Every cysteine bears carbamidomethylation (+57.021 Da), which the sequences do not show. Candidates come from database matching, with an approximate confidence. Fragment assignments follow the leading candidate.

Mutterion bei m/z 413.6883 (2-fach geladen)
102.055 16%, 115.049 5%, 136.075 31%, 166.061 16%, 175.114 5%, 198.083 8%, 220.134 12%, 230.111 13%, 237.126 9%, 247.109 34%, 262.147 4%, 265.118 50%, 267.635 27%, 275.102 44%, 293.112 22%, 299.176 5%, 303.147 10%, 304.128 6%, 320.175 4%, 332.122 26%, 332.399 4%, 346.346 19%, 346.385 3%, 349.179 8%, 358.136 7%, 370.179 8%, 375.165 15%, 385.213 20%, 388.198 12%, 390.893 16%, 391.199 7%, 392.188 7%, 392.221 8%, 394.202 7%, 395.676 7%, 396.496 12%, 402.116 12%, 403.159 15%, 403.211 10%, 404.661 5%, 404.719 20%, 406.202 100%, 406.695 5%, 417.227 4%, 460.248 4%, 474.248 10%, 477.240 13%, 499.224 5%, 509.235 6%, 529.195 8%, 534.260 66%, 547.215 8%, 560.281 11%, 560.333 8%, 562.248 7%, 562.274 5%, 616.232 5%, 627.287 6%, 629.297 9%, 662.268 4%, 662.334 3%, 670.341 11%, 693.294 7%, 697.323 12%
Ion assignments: 262.147 = y2, 349.179 = y3, 406.202 = y4, 477.240 = y5, 534.260 = y6, 267.635 = y6++, 697.323 = y7, 293.112 = b2, 388.198 = y4-H2O, 275.102 = b2-H2O, 332.122 = b3-H2O, 403.159 = b4-H2O, 547.215 = b6-H2O, 102.055 = a1, 265.118 = a2, 136.075 = imm. Y
Best candidate: EYGAGSSR
Certainty: 0.99
Lower-ranked matches: nothing close
Error: +0.4 ppm | Matched intensity: 51% | Source protein: Cytoplasmic aconitate hydratase (ACO1, P21399) | Stretches of unproven order: S7-R8

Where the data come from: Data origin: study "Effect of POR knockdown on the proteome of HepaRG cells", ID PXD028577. The specimen is from Homo sapiens. Recorded for this sample: strain: HepaRG; material: differentiated HepaRG cells. For digestion, trypsin was used. Measurements were performed with 6550 iFunnel Q-TOF LC/MS as the instrument.